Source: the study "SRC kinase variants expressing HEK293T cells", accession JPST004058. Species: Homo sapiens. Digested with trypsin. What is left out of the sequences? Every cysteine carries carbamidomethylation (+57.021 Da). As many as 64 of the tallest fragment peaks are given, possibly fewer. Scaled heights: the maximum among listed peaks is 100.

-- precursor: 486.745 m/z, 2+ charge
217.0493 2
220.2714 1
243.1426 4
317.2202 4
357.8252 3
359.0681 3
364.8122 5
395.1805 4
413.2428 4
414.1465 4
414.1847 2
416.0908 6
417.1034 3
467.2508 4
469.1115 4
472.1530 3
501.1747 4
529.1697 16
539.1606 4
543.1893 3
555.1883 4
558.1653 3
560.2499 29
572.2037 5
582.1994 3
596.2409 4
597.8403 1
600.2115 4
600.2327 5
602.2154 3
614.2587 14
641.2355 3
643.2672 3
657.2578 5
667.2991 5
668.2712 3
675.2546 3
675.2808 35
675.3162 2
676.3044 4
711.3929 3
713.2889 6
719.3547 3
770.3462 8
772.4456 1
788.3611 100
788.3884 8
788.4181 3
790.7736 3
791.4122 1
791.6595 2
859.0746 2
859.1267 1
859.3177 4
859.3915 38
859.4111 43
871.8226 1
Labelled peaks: y3+ +GIK (317.22), y4+ +Y[Phospho] (560.25), y5+ +D (675.28), y6+ +L (788.36), y7+ +A (859.39), b4+ (413.24), b6+ +Y[Phospho]G (713.29), y5-H2O+ (657.26), y6-H2O+ (770.35), internal DY[Phospho] (359.07), internal Y[Phospho]GI (414.15), internal LDY[Phospho] (472.15), internal LDY[Phospho]G (529.17), internal ALDY[Phospho] (543.19)
Best candidate: LALDY[Phospho]GIK (prob. 50%); LAIDY[Phospho]GIK (prob. 50%)
I/L variants: identical fragment masses.
Neutral mass: 971.475 Da